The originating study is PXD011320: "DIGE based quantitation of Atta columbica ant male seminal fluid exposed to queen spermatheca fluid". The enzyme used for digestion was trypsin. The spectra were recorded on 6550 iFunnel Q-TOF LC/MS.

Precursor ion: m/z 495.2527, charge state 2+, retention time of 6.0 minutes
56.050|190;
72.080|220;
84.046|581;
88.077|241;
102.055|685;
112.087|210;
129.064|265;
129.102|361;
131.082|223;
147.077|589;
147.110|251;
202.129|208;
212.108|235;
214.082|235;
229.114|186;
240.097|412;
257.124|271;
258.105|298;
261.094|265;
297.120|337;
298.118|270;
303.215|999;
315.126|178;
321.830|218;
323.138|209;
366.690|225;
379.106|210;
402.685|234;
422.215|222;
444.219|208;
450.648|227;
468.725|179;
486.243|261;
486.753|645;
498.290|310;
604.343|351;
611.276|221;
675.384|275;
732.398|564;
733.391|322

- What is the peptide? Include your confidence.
  1) EQGASVDKR (good, 95%)

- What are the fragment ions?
  y2	303.215
y5	604.343
y6	675.384
y7	732.398
b2	258.105
b3	315.126
y8-17^2	422.215
b2-18	240.097
b3-18	297.120
a1	102.055
prec-18^2	486.243
int(QGA)	257.124
imm(V)	72.080
imm(E-18)	84.046
imm(R-17)	112.087

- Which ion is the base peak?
  The peak at m/z 303.215 comes from y2, that is, the last 2 residues (KR), charge 1+.